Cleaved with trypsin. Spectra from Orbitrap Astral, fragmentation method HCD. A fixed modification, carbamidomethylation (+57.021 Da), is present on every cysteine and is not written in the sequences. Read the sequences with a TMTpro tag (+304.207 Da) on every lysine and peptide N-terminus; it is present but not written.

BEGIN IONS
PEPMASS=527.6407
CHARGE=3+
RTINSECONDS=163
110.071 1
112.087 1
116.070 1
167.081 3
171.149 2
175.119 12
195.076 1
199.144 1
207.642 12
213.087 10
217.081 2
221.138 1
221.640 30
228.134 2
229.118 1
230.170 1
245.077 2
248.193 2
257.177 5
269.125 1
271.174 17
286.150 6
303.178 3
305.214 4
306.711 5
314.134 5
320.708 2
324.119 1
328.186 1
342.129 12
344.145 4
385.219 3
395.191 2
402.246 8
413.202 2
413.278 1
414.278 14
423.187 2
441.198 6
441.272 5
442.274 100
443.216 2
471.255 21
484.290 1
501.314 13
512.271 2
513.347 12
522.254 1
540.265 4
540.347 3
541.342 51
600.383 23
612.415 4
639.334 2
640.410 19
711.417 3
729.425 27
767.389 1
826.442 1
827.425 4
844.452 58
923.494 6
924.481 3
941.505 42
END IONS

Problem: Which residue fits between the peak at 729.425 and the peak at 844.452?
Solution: The observed gap, 115.027, agrees with the residue mass of asparagine (N) with deamidation, 115.027.

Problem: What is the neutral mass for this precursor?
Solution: 1579.900 Da, found by subtracting 1.00728 from the m/z and multiplying the difference by 3.

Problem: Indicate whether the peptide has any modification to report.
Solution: Yep: deamidation on N5.

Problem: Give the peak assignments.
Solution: 110.071 (imm(H)) | 112.087 (imm(R-NH3)) | 171.149 (internal VV-CO) | 175.119 (y1) | 199.144 (internal VV) | 213.087 (internal PN(deam)) | 217.081 (internal N(deam)E-CO) | 221.640 (b1²⁺) | 228.134 (internal VQ) | 229.118 (internal EV) | 245.077 (internal N(deam)E) | 271.174 (b2²⁺) | 286.150 (y2-NH3) | 303.178 (y2) | 305.214 (cleaved tag) | 320.708 (b3²⁺) | 324.119 (internal PN(deam)E-H2O) | 328.186 (internal EVV) | 342.129 (internal PN(deam)E) | 344.145 (internal N(deam)EV) | 385.219 (y3-NH3) | 402.246 (y3) | 414.278 (a1) | 441.198 (internal VPN(deam)E) | 442.274 (b1) | 443.216 (internal N(deam)EVV) | 471.255 (y8²⁺) | 484.290 (y4-NH3) | 501.314 (y4) | 512.271 (y9-NH3²⁺) | 513.347 (a2) | 540.265 (internal PN(deam)EVV) | 541.342 (b2) | 600.383 (y5) | 612.415 (a3) | 639.334 (internal PN(deam)EVVV) | 640.410 (b3) | 711.417 (y6-H2O) | 729.425 (y6) | 826.442 (y7-H2O) | 827.425 (y7-NH3) | 844.452 (y7) | 923.494 (y8-H2O) | 924.481 (y8-NH3) | 941.505 (y8)

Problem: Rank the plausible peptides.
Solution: HVVPN(deam)EVVVQR, probability 0.99

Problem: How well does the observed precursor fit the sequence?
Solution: The expected m/z is 527.6408, making the error -0.3 ppm.

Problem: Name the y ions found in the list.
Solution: y1, y2, y3, y4, y5, y6, y7 and y8.

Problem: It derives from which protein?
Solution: Gelsolin (GSN, P06396), residues 178 to 188 (not unique: other genes encoding it, 1).

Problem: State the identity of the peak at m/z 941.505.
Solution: That's y8 at m/z 941.505, in other words the last 8 residues (PNEVVVQR), charge 1+.